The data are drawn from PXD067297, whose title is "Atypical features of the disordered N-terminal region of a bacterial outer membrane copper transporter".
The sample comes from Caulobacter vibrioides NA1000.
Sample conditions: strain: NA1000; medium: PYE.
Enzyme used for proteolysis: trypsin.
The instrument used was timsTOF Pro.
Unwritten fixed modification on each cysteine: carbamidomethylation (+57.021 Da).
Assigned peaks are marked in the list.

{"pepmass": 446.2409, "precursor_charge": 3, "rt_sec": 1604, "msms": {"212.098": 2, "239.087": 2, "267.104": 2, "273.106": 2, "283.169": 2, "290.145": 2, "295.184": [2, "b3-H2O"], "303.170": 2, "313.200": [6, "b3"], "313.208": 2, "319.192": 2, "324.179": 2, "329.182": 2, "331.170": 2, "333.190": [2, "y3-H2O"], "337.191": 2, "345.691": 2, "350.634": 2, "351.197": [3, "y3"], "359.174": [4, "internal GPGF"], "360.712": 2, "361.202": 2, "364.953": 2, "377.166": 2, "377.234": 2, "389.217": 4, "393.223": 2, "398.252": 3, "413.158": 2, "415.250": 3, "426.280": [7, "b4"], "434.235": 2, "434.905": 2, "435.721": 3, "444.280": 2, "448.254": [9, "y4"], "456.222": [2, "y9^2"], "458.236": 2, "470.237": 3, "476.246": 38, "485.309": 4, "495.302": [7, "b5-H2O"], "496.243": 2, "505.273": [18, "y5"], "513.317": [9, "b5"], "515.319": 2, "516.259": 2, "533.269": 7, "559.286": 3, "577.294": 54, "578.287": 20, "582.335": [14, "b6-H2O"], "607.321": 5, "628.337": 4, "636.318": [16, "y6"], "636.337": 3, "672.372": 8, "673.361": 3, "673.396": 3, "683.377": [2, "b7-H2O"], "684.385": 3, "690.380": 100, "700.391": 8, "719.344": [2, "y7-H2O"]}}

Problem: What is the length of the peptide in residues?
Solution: Residues: 13.

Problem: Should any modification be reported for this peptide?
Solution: Modifications to report: none.

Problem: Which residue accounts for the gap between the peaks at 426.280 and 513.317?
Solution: Delta = 87.037; match: serine (S) (residue mass 87.032).

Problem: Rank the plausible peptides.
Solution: RVGLSSTMGPGFK - 99%
Likely interfering peptide: SLLTSVDR (2+), giving y2 = 290.15; y3 = 389.22; y4 = 476.25; y5 = 577.29; y6 = 690.38